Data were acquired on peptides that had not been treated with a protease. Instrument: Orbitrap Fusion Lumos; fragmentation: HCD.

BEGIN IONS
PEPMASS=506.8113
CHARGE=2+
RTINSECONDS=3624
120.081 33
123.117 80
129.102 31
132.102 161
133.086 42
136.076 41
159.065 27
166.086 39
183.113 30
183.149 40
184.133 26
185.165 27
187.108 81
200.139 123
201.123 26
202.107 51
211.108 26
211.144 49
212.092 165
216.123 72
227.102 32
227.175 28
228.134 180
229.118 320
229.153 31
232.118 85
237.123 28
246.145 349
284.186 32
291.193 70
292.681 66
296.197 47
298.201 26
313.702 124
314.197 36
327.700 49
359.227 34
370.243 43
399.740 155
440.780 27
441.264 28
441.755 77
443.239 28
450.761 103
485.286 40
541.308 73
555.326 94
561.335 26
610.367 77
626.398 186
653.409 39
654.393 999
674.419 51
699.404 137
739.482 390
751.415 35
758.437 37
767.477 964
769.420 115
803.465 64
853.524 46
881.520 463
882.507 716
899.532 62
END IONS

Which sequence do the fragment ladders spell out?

The 2+ precursor at m/z 506.8113 corresponds to a neutral mass of 1011.608 Da.

y ladder, starting at 19.018 for water plus a proton, read from the C-terminus:
y1 132.102: +113.084 = L/I
y2 246.145: +114.043 = N
y3 359.227: +113.082 = L/I
y 899.532: +540.305 = an unread stretch
From the last y ion up to MH+: 113.08 = L/I

b series (read from the N-terminus; start 1.007, a proton):
b2 211.144: +210.137 = a gap that fits L/I + P (order open)
b 555.326: +344.182 = an unread stretch
b 654.393: +99.067 = V
b 767.477: +113.084 = L/I
b 881.520: +114.043 = N
From the last b ion up to MH+ less water: 113.08 = L/I

The complement of y 899.532 lies 97.05 from b 211.144: P

Together the steps give LP<344.182>VLNL, with each open stretch written as its mass. I and L are not distinguished.

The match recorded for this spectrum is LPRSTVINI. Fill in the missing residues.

RST weighs 344.181, for the gap of 344.182.
The whole peptide comes to 1011.608 Da, against 1011.608 measured.

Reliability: 99%
Peak assignments: 654.393 = b6; 767.477 = b7; 882.507 = y8-17; 881.520 = b8; 739.482 = a7; 246.145 = y2; 229.118 = y2-17; 626.398 = a6; 228.134 = y2-18; 132.102 = y1; 555.326 = b5; 441.755 = y8-17(2+); 541.308 = PRSTV internal; 899.532 = y8; 327.700 = b6(2+); 211.144 = b2; 853.524 = a8; 183.149 = a2; 359.227 = y3; 183.113 = TV-18 internal; 441.264 = b8(2+); 201.123 = TV internal